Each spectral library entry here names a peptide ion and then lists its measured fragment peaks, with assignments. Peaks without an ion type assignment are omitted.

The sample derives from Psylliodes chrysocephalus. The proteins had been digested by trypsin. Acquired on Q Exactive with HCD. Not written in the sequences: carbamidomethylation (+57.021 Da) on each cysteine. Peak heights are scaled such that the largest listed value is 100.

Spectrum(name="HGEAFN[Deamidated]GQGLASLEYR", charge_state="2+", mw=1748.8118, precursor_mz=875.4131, mz=np.array([136.08,158.09,159.08,167.09,175.12,187.07,195.09,258.11,306.12,321.16,324.13,334.14,338.18,367.17,377.16,395.17,405.18,467.22,514.24,524.22,542.24,580.31,639.25,657.26,667.34,678.33,738.38,798.37,824.34,842.34,851.47,866.41,899.36,908.49,984.45,994.44,1012.45,1019.51,1036.54,1066.46,1076.54,1083.49,1093.56,1170.51,1191.57,1208.59,1265.60,1283.60,1355.66,1412.65,1426.69,1537.71,1555.74,1575.70,1594.74,1612.76]), int=np.array([5.56,2.25,5.31,13.98,23.98,7.21,100.00,14.42,43.89,7.92,60.17,4.33,66.99,5.76,6.15,49.78,1.90,14.49,15.94,1.75,35.57,10.41,6.48,72.81,25.66,1.68,29.77,3.96,2.22,19.43,9.35,78.95,5.59,49.87,2.46,2.30,12.88,1.65,12.06,1.75,2.33,14.37,98.91,2.29,2.32,49.62,13.59,5.60,40.02,18.14,48.30,4.47,40.44,4.47,2.21,59.09]), ion=["immonium Y","y1-NH3","internal-AS","a2","y1","internal-GE","b2","internal-GEA","b3-H2O","y2-NH3","b3","internal-AFN[Deamidated]","y2","a4","b4-H2O","b4","internal-GEAF","y3","a5","b5-H2O","b5","y4","b6-H2O","b6","y5","y12(2+)","y6","y15-NH3(2+)","b8-H2O","b8","y7","precursor-H2O(2+)","b9","y8","a10","b10-H2O","b10","y9-NH3","y9","b11-NH3","y10-NH3","b11","y10","b12","y11-NH3","y11","b13-H2O","b13","y12","b14","y13","y14-H2O","y14","b15","y15-H2O","y15"])
Certainty: firm, 99%

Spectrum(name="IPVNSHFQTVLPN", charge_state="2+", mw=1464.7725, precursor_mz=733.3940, mz=np.array([101.07,110.07,120.08,133.06,183.11,183.15,201.12,211.14,212.10,213.09,230.11,276.13,343.20,462.24,503.76,512.76,535.26,553.30,562.30,648.35,682.33,795.42,923.47,1006.51,1024.52,1095.59,1105.58,1123.59,1208.67,1218.66,1219.65,1236.67]), int=np.array([1.30,1.99,11.72,3.97,3.34,1.97,13.02,3.05,1.86,9.09,100.00,1.14,10.41,3.84,12.94,10.58,1.61,3.59,3.35,3.03,2.38,4.38,3.80,4.11,5.15,1.83,7.20,14.61,1.97,1.59,2.06,15.47]), ion=["immonium Q","immonium H","immonium F","y1","internal-TV-H2O","a2","internal-TV","b2","y2-H2O","y2-NH3","y2","internal-FQ","y3","b8(2+)","b9-H2O(2+)","b9(2+)","internal-PVNSH","b10-H2O(2+)","b10(2+)","b6","internal-PVNSHF","b7","b8","b9-H2O","b9","a10","b10-H2O","b10","a11","b11-H2O","b11-NH3","b11"])
Certainty: firm, 99%

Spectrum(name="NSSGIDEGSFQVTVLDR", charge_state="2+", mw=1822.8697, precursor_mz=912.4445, mz=np.array([173.13,174.09,175.12,201.12,202.08,228.13,229.12,235.11,271.10,286.14,290.15,328.12,329.11,346.14,373.17,403.23,429.23,431.23,441.21,442.19,459.22,502.30,556.24,574.24,603.35,702.42,703.29,830.47,977.55,1064.58,1103.58,1121.60,1233.60,1250.63,1347.64,1365.66,1535.78,1622.80]), int=np.array([7.11,12.37,46.07,15.60,45.85,9.55,18.01,7.54,8.84,3.67,16.21,44.04,3.81,32.70,14.77,45.18,12.91,23.03,3.39,7.71,12.88,15.87,3.48,4.42,53.17,22.82,4.05,27.47,26.31,24.83,3.68,80.82,3.40,37.92,9.09,100.00,25.46,8.91]), ion=["internal-VT-CO","a2","y1","internal-VT","b2","internal-QV","internal-ID","internal-SF","b3-H2O","internal-GID","y2","b4-H2O","b4-NH3","b4","internal-SGID","y3","internal-TVLD","a5","b5-H2O","b5-NH3","b5","y4","b6-H2O","b6","y5","y6","b7","y7","y8","y9","y10-H2O","y10","y11-NH3","y11","y12-H2O","y12","y14","y15"])
Certainty: firm, 99%